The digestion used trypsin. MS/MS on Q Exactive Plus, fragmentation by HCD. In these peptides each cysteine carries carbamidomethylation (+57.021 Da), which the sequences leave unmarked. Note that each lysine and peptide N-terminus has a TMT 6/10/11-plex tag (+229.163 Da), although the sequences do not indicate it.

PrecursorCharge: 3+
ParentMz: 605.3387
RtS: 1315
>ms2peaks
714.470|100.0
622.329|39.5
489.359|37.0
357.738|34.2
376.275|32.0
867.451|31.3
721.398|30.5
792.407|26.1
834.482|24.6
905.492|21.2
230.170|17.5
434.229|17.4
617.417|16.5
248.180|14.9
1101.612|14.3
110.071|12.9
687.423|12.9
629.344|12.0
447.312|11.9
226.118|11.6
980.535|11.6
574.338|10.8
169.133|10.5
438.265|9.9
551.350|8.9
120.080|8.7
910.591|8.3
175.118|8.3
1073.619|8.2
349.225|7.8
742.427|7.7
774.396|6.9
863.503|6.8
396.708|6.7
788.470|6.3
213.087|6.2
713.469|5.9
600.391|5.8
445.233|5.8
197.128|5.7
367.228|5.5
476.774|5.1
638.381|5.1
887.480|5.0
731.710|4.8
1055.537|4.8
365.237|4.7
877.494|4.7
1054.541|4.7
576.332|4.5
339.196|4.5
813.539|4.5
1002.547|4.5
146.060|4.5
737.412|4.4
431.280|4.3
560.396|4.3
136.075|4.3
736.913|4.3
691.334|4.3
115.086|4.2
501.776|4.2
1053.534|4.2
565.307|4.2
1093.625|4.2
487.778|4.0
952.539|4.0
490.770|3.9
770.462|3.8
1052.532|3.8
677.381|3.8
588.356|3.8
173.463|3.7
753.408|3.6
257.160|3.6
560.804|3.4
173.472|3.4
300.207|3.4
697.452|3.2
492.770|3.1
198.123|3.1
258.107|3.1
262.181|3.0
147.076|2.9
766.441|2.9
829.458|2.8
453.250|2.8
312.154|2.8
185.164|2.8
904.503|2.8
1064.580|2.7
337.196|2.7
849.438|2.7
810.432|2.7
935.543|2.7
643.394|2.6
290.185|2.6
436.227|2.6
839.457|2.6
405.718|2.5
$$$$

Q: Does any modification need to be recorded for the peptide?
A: Yes. To be listed: deamidation on N5.

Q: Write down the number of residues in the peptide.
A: It contains 15 residues.

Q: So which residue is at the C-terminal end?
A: R, arginine.

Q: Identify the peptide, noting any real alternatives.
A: HAISN(+0.98)GGILVGYNIR - 0.99

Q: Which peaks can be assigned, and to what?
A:
110.071	imm(H)
136.075	imm(Y)
175.118	y1
230.170	tag ion
367.228	b1
405.718	b6++
434.229	b7++
438.265	b2
490.770	b8++
551.350	b3
565.307	y4
622.329	y5
638.381	b4
721.398	y6
753.408	b5
810.432	b6
834.482	y7
839.457	a7
849.438	b7-H2O
867.451	b7
952.539	a8
980.535	b8
1093.625	b9

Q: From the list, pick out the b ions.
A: b1, b2, b3, b4, b5, b6, b7, b8 and b9.

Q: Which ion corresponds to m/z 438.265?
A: That peak, m/z 438.265, is b2: the first 2 residues (HA), charge 1+.

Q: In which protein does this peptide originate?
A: Isoamyl alcohol oxidase-like protein (CTHT_0064240, G0SEM1, Chaetomium thermophilum), residues 483 to 497.

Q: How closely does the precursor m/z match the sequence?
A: Calculated m/z 605.3423 implies an error of -5.9 ppm.